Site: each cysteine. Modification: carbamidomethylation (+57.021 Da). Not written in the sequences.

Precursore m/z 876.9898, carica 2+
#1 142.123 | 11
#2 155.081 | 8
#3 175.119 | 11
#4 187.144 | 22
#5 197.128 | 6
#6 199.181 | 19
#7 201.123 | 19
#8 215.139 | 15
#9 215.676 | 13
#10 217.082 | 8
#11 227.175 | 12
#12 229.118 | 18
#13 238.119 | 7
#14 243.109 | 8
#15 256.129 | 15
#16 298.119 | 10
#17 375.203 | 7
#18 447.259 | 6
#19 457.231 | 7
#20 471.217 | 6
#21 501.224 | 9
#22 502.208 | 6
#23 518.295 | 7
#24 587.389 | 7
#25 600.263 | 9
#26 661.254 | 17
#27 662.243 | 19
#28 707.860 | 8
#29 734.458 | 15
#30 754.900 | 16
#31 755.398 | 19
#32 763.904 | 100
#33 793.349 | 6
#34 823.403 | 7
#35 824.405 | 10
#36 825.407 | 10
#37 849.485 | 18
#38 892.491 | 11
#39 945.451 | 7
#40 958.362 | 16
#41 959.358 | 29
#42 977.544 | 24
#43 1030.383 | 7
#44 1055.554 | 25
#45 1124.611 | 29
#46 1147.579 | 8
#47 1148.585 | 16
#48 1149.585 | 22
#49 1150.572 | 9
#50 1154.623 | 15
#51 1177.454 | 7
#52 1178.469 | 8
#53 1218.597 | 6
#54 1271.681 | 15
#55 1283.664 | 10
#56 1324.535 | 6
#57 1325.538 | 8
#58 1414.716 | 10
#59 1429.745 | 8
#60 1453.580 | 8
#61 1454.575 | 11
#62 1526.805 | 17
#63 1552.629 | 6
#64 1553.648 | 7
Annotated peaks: 175.119 y1+ +R, 587.389 y5+, 734.458 y6+ +F, 849.485 y7+ +D, 977.544 y8+ +Q, 1124.611 y9+ +F, 1271.681 y10+ +F, 1429.745 y12+ +GT, 1526.805 y13+ +P, 763.904 y13++, 227.175 b2+ +LL, 754.900 y13-H2O++, 755.398 y13-NH3++, 1148.585 b10-H2O+, 199.181 a2+, 238.119 internal PGT-H2O, 256.129 internal PGT, 1149.585 b10-H2O+ isotope
Candidates: {"LLPGTFFQDFSLLVR": "99%"}
Formula: C85H129N19O21 | Bonds covered: 9 of 14 | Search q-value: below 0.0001 | Species: Bos taurus | Observed mass: 1751.965 Da

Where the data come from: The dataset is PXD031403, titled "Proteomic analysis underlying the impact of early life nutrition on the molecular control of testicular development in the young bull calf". This one is from Bos taurus. Recorded for this sample: material: testes parenchyma. Protease: trypsin. Acquisition details: instrument Q Exactive, fragmentation HCD.